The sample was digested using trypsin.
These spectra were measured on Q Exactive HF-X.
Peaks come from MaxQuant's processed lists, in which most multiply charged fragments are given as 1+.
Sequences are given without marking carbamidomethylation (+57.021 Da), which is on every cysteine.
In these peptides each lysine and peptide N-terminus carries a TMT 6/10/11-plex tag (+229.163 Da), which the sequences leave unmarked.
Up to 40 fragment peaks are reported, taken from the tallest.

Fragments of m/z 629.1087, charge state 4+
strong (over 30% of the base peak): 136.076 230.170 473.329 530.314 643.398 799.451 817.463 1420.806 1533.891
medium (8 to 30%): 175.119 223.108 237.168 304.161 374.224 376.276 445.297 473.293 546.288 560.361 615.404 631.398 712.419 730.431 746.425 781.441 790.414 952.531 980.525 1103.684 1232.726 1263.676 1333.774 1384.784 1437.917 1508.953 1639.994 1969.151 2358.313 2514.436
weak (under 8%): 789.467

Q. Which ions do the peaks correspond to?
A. y(1) +K 376.276 | y(2) +P 473.329 | y(2)(2+) 237.168 | y(3) +S 560.361 | y(4) +A 631.398 | y(5) +D 746.425 | y(6) +K 1103.684 | y(7) +E 1232.726 | y(8) +T 1333.774 | y(9) +S 1420.806 | y(10) +L 1533.891 | b(2) +SG 374.224 | b(3) +V 473.293 | b(4) +G 530.314 | b(5) +L 643.398 | b(6) +S 730.431 | b(7) +S 817.463 | b(8) +Y 980.525 | b(6)-H2O 712.419 | b(7)-H2O 799.451 | b(11)-H2O 1263.676 | a(3) 445.297 | a(5) 615.404 | a(7) 789.467 | a(8) 952.531 | imm. Y 136.076 | intact tag 230.170

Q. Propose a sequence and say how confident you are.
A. SGVGLSSYLSTEKDASPK, 99%

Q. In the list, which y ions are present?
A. y1, y2, y3, y4, y5, y6, y7, y8, y9 and y10.

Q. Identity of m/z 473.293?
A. That peak, m/z 473.293, is b(3): the first 3 residues (SGV), charge 1+.